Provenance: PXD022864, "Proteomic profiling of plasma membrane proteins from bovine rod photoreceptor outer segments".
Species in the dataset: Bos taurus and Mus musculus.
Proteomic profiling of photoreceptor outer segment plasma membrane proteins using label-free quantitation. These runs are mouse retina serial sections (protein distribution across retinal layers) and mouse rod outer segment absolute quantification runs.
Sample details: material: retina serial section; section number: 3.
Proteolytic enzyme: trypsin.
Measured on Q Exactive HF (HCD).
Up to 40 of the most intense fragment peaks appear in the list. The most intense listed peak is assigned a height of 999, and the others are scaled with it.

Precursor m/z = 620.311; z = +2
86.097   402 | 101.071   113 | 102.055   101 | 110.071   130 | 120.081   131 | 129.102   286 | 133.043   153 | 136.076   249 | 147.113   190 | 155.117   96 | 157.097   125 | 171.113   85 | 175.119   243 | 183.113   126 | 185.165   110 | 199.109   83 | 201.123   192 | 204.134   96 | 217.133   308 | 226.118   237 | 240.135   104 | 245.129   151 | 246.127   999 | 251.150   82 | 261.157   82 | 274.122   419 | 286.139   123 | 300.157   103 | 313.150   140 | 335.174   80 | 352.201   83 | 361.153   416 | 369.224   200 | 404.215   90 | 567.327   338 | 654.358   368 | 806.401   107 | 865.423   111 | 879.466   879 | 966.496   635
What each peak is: 175.12: y1 +R; 369.22: y3 +PP; 567.33: y5 +PT; 654.36: y6 +S; 879.47: y8 +PQ; 966.50: y9 +S; 274.12: b2 +C[Carbamidomethyl]L; 361.15: b3 +S; 352.20: y3-NH3; 133.04: a1; 246.13: a2; 171.11: PT-CO internal; 183.11: LS-H2O internal; 199.11: PT internal; 201.12: LS internal; 226.12: PQ internal; 286.14: SPT internal; 313.15: SPQ internal; 86.10: imm. L/I; 101.07: imm. Q
Proposed sequence: C[Carbamidomethyl]LSPQSPTPPR
How sure: 99%
Modified residues: carbamidomethylation on C1
Matched intensity: 70%
Backbone bonds with an ion: 6 of 10
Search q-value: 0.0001
Source protein: Ankyrin repeat domain-containing protein 33B (Ankrd33b, Q3U0L2)
Location: 16-26
Observed mass: 1238.607 Da